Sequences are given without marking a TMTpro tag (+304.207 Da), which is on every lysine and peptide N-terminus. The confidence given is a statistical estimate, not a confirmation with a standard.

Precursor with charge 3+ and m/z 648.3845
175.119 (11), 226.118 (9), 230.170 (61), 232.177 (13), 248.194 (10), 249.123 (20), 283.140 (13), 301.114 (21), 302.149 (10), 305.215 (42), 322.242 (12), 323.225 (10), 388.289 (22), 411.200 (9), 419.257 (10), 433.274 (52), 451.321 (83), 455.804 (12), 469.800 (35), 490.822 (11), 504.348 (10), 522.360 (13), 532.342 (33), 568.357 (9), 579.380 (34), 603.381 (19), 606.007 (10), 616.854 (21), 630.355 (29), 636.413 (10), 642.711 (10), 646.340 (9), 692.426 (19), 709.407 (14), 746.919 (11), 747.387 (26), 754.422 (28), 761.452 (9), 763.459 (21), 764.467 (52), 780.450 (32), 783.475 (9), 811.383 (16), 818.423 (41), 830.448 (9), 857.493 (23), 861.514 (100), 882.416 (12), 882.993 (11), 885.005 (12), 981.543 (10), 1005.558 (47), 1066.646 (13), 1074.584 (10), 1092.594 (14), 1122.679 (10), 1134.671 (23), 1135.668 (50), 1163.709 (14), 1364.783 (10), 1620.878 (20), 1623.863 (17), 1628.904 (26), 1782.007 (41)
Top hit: NKSPQAEEK, probability 0.98
Molecular formula: C66[13C]21H146N16[15N]6O26
Theoretical neutral mass: 1942.1305 Da
Precursor mass error: +0.6 ppm
Backbone bonds with an ion: 6 of 8
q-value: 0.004
Protein: DnaJ homolog subfamily B member 4 (Dnajb4, Q9D832)
Observed mass: 1942.132 Da
Order not fixed by the main ion series: P4-Q5
Peak identities: 451.321 is y1, 1005.558 is y6, 305.215 is tag ion, 469.800 is b3++, 780.450 is y4, 1163.709 is b5, 1092.594 is y7, 709.407 is y3, 746.919 is b8++, 419.257 is b1, 1074.584 is y7-H2O, 642.711 is precursor-NH3+++

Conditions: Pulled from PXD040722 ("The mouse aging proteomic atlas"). The sample comes from Mus musculus. Digestion protease: trypsin. Instrument | Orbitrap Fusion Lumos.